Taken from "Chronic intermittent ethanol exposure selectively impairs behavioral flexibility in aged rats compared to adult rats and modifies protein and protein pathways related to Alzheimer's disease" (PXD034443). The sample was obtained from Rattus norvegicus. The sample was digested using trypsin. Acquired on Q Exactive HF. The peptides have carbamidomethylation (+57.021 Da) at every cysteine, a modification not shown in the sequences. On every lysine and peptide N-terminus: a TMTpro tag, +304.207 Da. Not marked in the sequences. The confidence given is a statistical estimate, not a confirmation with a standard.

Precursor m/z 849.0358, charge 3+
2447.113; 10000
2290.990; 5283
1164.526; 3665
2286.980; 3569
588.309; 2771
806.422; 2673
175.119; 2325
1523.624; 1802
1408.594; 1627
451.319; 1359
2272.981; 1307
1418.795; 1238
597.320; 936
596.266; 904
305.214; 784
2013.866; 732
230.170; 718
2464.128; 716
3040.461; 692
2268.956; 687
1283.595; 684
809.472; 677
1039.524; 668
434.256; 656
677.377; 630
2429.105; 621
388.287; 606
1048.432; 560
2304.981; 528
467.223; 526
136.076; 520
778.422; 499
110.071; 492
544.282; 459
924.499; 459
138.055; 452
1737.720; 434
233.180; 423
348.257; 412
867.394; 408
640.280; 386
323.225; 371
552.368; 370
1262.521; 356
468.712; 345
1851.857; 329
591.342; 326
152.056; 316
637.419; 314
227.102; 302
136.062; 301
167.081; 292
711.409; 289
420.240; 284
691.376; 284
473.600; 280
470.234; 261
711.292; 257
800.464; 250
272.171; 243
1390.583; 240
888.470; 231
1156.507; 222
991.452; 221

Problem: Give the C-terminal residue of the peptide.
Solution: R (arginine).

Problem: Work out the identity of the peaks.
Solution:
y1 175.119
y3 467.223
y4 596.266
y5 711.292
y6 867.394
b1 434.256
b2 597.320
b4 809.472
b5 924.499
b6 1039.524
b8 1283.595
y7-H3PO4^2 468.712
y9-H3PO4 1164.526
y10-H3PO4^2 640.280
y11-H3PO4 1408.594
y12-H3PO4 1523.624
y14-H3PO4 1737.720
y16-H3PO4 2013.866
b13-H3PO4 1851.857
Imm-Y 136.076
whole tag 305.214

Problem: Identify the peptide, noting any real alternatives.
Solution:
* EYIVDDEDVES(ph)RDEYER (confidence 99%)

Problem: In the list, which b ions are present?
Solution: b1, b2, b4, b5, b6 and b8.

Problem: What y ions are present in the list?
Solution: y1, y3, y4, y5 and y6.